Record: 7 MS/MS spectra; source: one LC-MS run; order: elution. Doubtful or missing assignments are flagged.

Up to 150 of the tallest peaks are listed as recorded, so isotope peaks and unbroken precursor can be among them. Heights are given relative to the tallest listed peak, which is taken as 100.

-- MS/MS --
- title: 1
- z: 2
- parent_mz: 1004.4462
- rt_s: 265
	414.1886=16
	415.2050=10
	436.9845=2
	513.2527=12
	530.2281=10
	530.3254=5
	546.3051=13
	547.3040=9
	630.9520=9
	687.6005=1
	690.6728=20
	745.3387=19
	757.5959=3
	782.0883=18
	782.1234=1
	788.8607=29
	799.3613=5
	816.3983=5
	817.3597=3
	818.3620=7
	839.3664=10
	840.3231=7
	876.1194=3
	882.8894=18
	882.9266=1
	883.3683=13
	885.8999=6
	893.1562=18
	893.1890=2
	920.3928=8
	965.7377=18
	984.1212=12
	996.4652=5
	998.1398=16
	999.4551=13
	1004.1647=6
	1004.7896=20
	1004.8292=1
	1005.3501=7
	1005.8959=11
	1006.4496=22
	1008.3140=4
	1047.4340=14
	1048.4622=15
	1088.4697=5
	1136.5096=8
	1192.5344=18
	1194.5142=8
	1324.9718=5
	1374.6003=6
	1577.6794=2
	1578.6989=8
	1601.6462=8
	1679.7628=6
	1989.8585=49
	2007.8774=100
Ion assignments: -
Putative peptide: no peptide assigned

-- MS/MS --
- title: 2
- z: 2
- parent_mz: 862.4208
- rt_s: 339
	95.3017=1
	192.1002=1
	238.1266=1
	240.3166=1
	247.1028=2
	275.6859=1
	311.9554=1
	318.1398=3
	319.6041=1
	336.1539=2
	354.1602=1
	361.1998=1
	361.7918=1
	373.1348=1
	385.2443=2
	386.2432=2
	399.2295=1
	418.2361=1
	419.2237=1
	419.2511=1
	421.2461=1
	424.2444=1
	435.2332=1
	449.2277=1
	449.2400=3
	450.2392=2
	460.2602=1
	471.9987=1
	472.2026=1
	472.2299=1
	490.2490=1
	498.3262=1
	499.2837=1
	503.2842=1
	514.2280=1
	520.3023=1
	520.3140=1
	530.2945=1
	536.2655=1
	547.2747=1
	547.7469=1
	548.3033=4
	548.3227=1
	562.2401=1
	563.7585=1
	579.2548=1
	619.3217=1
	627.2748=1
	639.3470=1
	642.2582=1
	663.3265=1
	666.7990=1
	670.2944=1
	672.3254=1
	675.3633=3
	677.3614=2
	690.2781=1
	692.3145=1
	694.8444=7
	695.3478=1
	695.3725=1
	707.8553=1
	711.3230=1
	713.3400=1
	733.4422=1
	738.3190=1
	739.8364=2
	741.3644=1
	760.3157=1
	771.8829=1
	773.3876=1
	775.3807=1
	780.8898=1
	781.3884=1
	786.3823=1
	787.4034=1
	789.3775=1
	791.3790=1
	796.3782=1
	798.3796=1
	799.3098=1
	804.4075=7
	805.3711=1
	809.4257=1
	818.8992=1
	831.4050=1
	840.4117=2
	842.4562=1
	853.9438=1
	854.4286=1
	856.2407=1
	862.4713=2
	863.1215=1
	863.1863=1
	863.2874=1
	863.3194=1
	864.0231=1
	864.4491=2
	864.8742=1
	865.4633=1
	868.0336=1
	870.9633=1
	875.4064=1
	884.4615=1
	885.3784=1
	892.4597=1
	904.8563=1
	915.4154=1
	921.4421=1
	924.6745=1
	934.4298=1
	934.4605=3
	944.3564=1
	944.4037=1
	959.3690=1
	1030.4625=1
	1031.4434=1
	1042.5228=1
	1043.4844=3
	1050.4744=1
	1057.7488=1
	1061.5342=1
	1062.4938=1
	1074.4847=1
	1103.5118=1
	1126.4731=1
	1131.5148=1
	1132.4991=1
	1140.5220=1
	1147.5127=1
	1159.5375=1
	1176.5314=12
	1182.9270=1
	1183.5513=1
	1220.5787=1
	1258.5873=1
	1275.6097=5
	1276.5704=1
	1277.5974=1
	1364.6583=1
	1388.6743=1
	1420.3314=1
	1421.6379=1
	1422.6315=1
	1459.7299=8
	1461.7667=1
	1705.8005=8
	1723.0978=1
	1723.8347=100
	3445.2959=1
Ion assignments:
  418.2361 y3 +D(+57.02)VK
  547.2747 y4 +E
  675.3633 y5 +K
  804.4075 y6 +E
  1176.5314 y9 +DQE
  1275.6097 y10 +V
  1388.6743 y11 +L
  694.8444 y11^2
  1459.7299 y12 +A
  780.8898 y13^2 +T
  336.1539 b3 +YTA
  449.2400 b4 +L
  548.3033 b5 +V
  663.3265 b6 +D
  791.3790 b7 +Q
  739.8364 b12^2
  789.3775 b13^2 +V
  786.3823 y6-H2O
  1043.4844 y8-H2O
  1258.5873 y10-NH3
  771.8829 y13-H2O^2
  247.1028 b2-H2O
  318.1398 b3-H2O
  530.2945 b5-H2O
  773.3876 b7-H2O
  1159.5375 b10-H2O
  421.2461 a4
  520.3140 a5
  1723.8347 prec
  373.1348 int. DQE
  385.2443 int. TALV
  472.2026 int. VDQE
  695.3478 y11^2+i
  781.3884 y13^2+i
Putative peptide: YTALVDQEEKED(+57.02)VK, probability 25%; else YTALVDQEEKE(+57.02)DVK, probability 25%; else YTALVDQEEK(+57.02)EDVK, probability 20%
Localization is not certain.

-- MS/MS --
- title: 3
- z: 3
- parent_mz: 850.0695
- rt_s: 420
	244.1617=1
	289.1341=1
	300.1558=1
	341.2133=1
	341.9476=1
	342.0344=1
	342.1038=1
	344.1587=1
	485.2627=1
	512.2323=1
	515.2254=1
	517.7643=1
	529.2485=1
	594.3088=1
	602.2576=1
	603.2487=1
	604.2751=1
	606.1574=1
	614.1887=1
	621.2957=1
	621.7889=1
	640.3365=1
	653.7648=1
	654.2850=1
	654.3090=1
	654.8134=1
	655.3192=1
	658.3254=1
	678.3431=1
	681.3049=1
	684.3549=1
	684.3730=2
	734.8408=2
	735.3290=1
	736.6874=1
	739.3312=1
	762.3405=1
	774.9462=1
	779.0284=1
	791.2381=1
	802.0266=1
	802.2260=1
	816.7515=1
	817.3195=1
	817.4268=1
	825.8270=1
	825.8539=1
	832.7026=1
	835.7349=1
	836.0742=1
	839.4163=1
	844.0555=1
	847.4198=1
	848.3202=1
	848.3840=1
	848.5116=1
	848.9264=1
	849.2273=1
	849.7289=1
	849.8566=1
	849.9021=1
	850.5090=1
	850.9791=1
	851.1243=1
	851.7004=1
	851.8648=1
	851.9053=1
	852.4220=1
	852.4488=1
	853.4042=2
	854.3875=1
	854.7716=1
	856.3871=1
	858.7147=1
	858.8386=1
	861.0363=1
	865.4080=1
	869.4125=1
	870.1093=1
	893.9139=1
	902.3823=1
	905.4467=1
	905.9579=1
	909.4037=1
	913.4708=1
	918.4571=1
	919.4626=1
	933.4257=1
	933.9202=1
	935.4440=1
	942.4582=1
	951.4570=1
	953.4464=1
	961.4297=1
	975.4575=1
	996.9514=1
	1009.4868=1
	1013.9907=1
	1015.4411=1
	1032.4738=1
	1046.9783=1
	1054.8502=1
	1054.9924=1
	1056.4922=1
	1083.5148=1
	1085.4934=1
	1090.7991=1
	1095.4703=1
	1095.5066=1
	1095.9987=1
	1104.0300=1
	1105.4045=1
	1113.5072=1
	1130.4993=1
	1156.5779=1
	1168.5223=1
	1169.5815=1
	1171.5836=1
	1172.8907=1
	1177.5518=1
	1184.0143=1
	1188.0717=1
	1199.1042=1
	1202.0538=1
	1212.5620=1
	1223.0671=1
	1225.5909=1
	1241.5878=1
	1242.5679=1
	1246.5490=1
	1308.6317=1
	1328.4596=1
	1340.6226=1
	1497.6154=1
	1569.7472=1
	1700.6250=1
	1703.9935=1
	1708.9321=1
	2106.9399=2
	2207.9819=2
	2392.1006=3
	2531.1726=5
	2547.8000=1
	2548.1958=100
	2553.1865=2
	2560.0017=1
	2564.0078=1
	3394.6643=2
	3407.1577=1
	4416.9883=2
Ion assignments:
  244.1617 y2 +PK
  341.2133 y3 +P
  485.2627 y5 +GS
  684.3730 y8 +GAA
  847.4198 y9 +Y
  918.4571 y10 +A
  654.3090 y13^2 +PEY
  905.4467 y17^2
  2106.9399 y19 +C(+57.02)H
  779.0284 y21^3 +EV
  2392.1006 y22 +G
  602.2576 b5
  739.3312 b6 +H
  953.4464 b8 +IT
  1241.5878 b10 +C(+57.02)K
  621.2957 b10^2
  961.4297 b16^2
  996.9514 b17^2 +A
  1032.4738 b18^2 +A
  2207.9819 b20 +GS
  935.4440 b8-H2O
  1095.4703 b9-H2O
  1095.5066 b20-H2O^2
  844.0555 prec-H2O^3
  2548.1958 prec
  654.8134 y13^2+i
  919.4626 y10+i
  1095.9987 b20-H2O^2+i
Putative peptide: (+57.02)-VGEVC(+57.02)HITC(+57.02)KPEYAYGAAGSPPK, probability 25%; else VGEVC(+57.02)H(+57.02)ITC(+57.02)KPEYAYGAAGSPPK, probability 5%
Localization is not certain.

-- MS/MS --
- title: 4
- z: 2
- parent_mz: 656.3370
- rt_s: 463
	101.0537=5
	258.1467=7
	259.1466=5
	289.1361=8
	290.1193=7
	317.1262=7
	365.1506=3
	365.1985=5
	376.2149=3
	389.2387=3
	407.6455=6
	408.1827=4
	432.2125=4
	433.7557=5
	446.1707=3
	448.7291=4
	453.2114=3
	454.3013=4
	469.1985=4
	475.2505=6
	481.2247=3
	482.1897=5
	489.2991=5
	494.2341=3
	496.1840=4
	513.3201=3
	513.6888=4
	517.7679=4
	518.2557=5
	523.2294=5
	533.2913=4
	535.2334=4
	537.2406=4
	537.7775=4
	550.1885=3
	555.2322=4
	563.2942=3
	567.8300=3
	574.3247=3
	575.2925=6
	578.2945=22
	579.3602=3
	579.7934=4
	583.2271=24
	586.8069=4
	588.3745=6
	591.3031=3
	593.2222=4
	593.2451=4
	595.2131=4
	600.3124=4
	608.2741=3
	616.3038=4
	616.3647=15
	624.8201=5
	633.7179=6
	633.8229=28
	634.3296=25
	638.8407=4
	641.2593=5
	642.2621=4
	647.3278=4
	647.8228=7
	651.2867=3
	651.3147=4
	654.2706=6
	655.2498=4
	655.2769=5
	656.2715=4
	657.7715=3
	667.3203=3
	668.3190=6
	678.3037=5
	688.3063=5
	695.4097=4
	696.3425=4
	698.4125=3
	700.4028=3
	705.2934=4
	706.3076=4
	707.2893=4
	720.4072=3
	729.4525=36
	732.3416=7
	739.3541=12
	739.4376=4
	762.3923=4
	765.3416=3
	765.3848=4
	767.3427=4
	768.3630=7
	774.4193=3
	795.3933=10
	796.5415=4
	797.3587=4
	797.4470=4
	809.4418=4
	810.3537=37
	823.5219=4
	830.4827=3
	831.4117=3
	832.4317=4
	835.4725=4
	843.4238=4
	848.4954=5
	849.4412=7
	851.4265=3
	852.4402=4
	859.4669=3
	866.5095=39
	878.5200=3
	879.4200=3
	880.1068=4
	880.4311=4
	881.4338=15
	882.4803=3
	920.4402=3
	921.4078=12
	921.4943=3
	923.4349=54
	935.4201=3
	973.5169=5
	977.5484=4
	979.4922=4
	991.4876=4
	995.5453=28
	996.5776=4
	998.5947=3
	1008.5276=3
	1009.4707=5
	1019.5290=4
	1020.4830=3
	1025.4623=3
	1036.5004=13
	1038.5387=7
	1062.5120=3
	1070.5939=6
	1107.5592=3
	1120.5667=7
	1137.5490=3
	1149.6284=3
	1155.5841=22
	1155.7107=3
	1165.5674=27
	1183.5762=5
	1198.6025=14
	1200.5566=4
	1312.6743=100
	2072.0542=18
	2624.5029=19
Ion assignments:
  389.2387 y3 +LEK
  616.3647 y5 +NL
  729.4525 y6 +L
  866.5095 y7 +H
  433.7557 y7^2
  995.5453 y8 +E
  1155.5841 y9 +C(+57.02)
  578.2945 y9^2
  317.1262 b2 +(+57.02)-VC(+57.02)
  446.1707 b3 +E
  583.2271 b4 +H
  810.3537 b6 +LN
  923.4349 b7 +L
  1165.5674 b9 +LE
  258.1467 y2-H2O
  848.4954 y7-H2O
  977.5484 y8-H2O
  1137.5490 y9-H2O
  678.3037 b5-H2O
  453.2114 b7-H2O^2
  289.1361 a2
  555.2322 a4
  647.3278 prec-H2O^2
  647.8228 prec-NH3^2
  454.3013 int. LNLL
  494.2341 int. EHLN
Putative peptide: (+57.02)-VC(+57.02)EHLNLLEK, probability 90%
Modifications: carbamidomethylation on the N-terminus and carbamidomethylation on C2
Bonds covered: 8 of 9

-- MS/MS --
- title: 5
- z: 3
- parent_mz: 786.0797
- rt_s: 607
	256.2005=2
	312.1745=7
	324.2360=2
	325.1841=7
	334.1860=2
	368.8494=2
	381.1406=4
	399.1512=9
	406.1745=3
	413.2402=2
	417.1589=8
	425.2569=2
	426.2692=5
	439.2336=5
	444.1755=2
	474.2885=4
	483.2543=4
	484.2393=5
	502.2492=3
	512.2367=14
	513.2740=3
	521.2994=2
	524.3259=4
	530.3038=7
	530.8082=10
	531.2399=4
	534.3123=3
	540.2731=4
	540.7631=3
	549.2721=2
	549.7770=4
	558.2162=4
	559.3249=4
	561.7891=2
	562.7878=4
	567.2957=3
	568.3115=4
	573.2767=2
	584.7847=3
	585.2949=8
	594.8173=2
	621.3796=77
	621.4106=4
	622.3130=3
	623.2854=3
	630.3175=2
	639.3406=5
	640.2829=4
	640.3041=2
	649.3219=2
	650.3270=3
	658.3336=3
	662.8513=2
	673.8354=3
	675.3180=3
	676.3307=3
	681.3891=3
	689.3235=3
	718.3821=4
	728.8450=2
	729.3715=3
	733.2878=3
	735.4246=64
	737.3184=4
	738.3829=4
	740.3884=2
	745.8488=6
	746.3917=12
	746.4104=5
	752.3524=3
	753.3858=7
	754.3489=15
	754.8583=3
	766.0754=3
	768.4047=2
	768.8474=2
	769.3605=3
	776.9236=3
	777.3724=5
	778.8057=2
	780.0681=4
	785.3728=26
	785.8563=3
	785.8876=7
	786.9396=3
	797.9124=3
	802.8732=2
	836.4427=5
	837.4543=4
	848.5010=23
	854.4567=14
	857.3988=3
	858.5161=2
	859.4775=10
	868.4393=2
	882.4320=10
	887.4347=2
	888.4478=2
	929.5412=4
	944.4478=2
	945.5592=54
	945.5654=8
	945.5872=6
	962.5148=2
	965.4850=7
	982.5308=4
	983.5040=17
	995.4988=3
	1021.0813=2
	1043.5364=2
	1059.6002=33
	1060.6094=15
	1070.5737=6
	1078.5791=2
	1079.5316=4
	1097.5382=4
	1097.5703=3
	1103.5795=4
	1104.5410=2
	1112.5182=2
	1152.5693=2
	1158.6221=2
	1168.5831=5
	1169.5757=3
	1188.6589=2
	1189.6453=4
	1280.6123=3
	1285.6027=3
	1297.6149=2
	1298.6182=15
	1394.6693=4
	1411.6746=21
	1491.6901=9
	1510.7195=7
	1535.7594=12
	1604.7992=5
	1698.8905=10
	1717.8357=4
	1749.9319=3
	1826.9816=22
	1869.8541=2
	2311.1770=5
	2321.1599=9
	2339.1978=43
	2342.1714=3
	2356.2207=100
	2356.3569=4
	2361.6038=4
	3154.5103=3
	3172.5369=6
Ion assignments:
  312.1745 y2 +HR
  425.2569 y3 +I
  524.3259 y4 +V
  621.3796 y5 +P
  735.4246 y6 +N
  848.5010 y7 +L
  945.5654 y8 +P
  1059.6002 y9 +N
  530.3038 y9^2
  1188.6589 y10 +E
  594.8173 y10^2
  1698.8905 y15
  1826.9816 y16 +K
  417.1589 b4
  658.3336 b6 +IK
  854.4567 b8 +PV
  983.5040 b9 +E
  1097.5382 b10 +N
  549.2721 b10^2
  1168.5831 b11 +A
  584.7847 b11^2
  1297.6149 b12 +E
  649.3219 b12^2
  1411.6746 b13 +N
  868.4393 b16^2 +PLN
  718.3821 y6-NH3
  399.1512 b4-H2O
  512.2367 b5-H2O
  836.4427 b8-H2O
  965.4850 b9-H2O
  483.2543 b9-H2O^2
  1079.5316 b10-H2O
  540.2731 b10-H2O^2
  540.7631 b10-NH3^2
  1280.6123 b12-NH3
  640.3041 b12-H2O^2
  1394.6693 b13-NH3
  1491.6901 b14-NH3
  745.8488 b14-H2O^2
  1604.7992 b15-NH3
  1717.8357 b16-H2O
  780.0681 prec-H2O^3
  2356.2207 prec
  325.1841 int. NPL
  1060.6094 y9+i
Putative peptide: EGETIKPVENAENPLNPVIHR, probability 99%
Modifications: none
Bonds covered: 15 of 20

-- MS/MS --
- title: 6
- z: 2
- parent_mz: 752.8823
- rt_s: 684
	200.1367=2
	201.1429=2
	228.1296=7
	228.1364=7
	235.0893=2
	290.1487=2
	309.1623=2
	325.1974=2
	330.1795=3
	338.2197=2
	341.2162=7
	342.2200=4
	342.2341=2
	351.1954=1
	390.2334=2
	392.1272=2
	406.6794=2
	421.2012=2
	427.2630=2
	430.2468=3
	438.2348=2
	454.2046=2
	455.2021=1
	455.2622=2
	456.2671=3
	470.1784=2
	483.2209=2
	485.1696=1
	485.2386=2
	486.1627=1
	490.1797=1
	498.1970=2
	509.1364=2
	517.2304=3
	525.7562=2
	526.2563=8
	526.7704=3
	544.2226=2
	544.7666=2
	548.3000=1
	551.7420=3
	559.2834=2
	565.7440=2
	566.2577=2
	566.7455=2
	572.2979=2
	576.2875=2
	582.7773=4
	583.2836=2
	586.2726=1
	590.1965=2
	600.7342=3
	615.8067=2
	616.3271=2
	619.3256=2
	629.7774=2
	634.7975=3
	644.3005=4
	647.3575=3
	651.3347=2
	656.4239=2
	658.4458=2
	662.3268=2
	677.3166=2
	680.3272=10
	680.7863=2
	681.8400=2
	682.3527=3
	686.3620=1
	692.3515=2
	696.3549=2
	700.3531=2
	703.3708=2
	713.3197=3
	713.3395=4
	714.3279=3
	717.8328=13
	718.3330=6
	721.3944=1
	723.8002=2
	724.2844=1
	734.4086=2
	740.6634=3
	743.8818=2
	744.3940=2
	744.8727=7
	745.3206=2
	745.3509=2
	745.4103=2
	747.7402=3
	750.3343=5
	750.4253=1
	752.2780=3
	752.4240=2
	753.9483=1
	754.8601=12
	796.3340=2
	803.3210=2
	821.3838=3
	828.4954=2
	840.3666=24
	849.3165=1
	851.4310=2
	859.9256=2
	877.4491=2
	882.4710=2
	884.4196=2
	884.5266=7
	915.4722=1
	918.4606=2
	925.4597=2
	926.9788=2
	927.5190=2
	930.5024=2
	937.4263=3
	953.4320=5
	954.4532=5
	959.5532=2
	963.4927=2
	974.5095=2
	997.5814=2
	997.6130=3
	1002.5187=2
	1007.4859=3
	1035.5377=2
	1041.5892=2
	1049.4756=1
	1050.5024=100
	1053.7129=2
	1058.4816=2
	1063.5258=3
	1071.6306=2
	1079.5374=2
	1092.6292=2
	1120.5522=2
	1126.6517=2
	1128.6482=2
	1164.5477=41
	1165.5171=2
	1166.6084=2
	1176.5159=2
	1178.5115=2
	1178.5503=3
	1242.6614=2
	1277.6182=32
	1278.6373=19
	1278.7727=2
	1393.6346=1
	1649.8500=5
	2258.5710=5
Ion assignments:
  680.3272 y5
  840.3666 y6 +C(+57.02)
  1050.5024 y8 +PL
  525.7562 y8^2
  1164.5477 y9 +N
  582.7773 y9^2
  1277.6182 y10 +L
  228.1364 b2 +(+57.02)-AV
  341.2162 b3 +L
  455.2622 b4 +N
  662.3268 y5-H2O
  438.2348 b4-NH3
  1035.5377 b9-NH3
  200.1367 a2
  427.2630 a4
  743.8818 prec-H2O^2
  583.2836 y9^2+i
Putative peptide: (+57.02)-AVLNPLC(+57.02)QVDYR, probability 70%

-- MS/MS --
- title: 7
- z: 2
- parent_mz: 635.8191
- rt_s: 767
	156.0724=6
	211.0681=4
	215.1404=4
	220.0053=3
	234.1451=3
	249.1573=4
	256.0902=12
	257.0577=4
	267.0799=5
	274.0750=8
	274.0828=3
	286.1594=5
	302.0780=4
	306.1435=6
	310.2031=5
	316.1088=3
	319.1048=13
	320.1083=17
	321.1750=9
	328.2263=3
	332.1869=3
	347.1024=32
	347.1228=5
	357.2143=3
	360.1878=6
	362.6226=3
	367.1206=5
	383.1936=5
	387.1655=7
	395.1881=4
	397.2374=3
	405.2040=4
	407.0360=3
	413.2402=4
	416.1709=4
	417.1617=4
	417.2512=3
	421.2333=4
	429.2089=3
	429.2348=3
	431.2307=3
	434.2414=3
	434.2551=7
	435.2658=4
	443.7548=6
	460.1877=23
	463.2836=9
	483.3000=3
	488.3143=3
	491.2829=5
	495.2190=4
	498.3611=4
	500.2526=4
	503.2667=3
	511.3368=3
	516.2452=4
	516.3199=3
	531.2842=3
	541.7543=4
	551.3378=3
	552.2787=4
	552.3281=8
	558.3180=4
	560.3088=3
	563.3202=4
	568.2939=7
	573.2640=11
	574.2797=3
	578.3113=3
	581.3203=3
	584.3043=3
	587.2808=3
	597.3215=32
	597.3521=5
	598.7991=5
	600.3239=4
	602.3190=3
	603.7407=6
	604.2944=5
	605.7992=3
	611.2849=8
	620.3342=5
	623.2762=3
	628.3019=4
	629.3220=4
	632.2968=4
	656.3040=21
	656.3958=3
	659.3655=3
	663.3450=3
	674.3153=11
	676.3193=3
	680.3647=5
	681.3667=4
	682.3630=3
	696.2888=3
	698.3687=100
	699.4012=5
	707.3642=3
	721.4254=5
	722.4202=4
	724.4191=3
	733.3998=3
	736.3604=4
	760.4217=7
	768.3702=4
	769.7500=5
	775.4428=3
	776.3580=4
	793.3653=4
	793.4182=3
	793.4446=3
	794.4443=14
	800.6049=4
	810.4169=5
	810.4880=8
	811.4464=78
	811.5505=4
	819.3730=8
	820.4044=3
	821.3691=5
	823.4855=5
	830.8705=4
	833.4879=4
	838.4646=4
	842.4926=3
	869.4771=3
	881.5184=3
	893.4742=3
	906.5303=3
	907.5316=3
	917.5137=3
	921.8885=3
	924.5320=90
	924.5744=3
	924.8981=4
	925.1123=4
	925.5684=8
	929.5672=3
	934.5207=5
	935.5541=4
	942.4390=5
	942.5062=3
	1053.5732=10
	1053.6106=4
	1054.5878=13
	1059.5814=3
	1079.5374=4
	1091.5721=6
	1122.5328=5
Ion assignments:
  234.1451 y2 +SK
  321.1750 y3 +S
  434.2551 y4 +L
  597.3215 y5 +Y
  698.3687 y6 +T
  811.4464 y7 +I
  924.5320 y8 +L
  1053.5732 y9 +E
  347.1024 b2 +(+57.02)-C(+57.02)E
  460.1877 b3 +L
  573.2640 b4 +I
  674.3153 b5 +T
  680.3647 y6-H2O
  793.4446 y7-H2O
  906.5303 y8-H2O
  656.3040 b5-H2O
  819.3730 b6-H2O
  319.1048 a2
  491.2829 int. LITY
  907.5316 y8-H2O+i
Putative peptide: (+57.02)-C(+57.02)ELITYLSSK, probability 90%
Modifications: carbamidomethylation on the N-terminus and carbamidomethylation on C1
Bonds covered: 8 of 9

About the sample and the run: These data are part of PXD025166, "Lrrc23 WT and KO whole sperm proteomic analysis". The sample was prepared from Mus musculus. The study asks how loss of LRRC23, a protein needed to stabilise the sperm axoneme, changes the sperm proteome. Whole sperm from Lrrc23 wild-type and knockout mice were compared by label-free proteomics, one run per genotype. Conditions of this sample: material: sperm; genotype: wild type; extract: urea lysate, trypsin digest. Protein digestion was performed with trypsin. Run on timsTOF Pro.